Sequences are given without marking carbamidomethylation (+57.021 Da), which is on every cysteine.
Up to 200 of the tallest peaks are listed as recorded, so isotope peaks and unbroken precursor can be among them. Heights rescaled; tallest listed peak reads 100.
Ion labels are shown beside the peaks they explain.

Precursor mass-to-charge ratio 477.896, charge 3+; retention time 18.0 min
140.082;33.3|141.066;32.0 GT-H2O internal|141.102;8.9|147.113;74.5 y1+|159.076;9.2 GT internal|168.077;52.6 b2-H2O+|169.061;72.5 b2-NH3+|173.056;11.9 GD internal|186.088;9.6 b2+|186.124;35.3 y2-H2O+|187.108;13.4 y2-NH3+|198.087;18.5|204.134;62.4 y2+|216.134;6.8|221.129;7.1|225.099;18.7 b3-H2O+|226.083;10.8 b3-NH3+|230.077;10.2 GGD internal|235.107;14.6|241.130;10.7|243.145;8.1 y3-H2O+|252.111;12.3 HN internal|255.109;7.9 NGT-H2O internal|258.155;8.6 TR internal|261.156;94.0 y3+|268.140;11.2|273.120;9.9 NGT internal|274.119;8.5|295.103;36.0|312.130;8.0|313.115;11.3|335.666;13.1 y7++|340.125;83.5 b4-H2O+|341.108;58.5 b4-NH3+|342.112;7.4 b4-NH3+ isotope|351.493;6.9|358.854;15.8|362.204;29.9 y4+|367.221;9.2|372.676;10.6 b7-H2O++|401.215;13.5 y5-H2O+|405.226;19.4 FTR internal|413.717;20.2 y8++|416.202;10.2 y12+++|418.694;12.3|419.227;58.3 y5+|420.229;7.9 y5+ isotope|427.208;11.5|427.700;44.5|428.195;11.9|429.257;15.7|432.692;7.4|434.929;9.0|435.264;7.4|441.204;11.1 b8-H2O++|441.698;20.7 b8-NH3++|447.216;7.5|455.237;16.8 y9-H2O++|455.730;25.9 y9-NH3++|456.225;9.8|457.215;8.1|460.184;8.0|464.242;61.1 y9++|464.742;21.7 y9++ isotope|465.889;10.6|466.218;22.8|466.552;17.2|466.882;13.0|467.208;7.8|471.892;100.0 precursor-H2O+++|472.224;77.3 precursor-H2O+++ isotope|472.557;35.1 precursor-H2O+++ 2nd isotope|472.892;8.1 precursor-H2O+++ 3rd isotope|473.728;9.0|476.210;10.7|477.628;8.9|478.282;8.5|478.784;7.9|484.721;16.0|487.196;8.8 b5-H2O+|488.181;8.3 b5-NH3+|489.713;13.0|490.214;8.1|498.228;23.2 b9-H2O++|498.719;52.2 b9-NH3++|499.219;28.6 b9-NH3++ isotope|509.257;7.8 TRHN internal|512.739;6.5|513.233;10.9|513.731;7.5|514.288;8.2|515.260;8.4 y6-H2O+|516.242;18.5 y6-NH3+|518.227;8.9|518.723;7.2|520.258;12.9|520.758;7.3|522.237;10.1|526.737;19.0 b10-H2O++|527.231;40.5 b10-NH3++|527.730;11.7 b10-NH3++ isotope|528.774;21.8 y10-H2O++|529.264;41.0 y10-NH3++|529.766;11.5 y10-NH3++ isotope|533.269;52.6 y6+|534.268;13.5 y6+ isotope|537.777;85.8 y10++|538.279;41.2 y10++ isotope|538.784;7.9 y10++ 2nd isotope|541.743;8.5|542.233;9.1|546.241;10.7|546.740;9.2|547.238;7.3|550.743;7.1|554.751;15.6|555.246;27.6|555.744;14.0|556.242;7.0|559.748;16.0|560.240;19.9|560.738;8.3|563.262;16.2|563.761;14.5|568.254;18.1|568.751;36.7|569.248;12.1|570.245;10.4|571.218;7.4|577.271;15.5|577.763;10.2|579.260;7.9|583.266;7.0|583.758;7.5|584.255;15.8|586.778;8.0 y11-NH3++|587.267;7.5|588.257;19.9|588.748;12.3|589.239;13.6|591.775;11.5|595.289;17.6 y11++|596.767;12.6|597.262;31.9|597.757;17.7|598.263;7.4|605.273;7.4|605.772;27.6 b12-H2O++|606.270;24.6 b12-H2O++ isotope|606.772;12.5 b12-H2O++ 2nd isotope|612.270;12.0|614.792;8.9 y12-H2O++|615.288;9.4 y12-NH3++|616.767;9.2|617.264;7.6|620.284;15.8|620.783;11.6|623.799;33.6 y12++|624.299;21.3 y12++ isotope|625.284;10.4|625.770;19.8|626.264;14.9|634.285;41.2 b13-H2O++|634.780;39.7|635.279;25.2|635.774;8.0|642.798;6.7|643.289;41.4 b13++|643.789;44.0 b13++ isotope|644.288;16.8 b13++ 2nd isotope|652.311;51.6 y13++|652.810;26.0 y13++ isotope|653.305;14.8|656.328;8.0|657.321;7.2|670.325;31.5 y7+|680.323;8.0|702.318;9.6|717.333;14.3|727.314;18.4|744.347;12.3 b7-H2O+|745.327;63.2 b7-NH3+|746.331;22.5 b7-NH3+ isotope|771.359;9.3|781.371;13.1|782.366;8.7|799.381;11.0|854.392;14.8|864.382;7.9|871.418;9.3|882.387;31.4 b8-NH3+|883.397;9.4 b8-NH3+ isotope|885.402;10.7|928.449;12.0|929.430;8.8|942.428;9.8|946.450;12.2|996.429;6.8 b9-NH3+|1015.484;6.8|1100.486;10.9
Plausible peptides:
1) QGGDFTRHNGTGGK	99%
Molecular formula: C58H90N22O21; Backbone bonds with an ion: 13 of 13; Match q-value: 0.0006; Source protein: Peptidyl-prolyl cis-trans isomerase (PPIA, F6X6A6); Residues: 63-76; Precursor neutral mass: 1430.666 Da; Peptide ends: one end was not made by the enzyme; Residues whose order the peaks leave open: none

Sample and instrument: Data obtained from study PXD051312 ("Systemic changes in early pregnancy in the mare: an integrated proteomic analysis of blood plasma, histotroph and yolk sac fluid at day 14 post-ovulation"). The sample originates from Equus caballus. Protein cleavage by trypsin. Tandem mass spectra were obtained by HCD.